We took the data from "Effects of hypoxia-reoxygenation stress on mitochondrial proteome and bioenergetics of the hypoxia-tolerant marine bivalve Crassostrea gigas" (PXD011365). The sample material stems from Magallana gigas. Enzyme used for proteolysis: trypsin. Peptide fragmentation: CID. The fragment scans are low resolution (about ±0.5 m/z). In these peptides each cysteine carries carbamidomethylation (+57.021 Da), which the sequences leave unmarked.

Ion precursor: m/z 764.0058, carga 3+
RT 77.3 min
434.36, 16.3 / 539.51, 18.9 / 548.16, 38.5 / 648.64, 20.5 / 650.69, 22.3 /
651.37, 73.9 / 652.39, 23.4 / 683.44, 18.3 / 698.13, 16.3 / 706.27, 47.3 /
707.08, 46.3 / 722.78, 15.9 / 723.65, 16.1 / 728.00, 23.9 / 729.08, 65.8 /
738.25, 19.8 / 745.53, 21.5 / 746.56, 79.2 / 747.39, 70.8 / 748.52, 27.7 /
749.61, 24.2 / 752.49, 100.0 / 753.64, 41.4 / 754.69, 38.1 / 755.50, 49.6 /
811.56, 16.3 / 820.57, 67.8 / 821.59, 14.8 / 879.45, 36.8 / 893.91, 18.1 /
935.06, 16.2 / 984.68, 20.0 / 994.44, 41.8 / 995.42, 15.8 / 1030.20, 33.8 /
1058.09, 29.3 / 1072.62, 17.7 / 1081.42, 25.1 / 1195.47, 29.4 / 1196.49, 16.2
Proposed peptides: {"HTKELEEEVNSDLDGCMAGR": "90%"}
Mods: only the fixed ones
Calculated mass: 2289.0002 Da
Intensity explained: 38%
Cleavages seen: 6 of 19
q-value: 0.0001
Protein match: phosphoenolpyruvate carboxykinase (GTP) (CGI_10014916, K1QEA6)
Protein positions: 128-147
Neutral mass: 2288.996 Da
Residues whose order the peaks leave open: H1-V9, L13-D14, G15-A18, G19-R20
Interpreted peaks:
- b7++ or y4, 434.36
- b9++, 548.16
- b11++, 648.64
- y6, 651.37
- y6 M+1, 652.39
- b12++ or b19+++, 706.27
- b14-H2O++, 811.56
- b14++, 820.57
- y8, 879.45
- y9, 994.44
- y9 M+1, 995.42
- b18++, 1030.20
- y10, 1081.42
- y11, 1195.47
- y11 M+1, 1196.49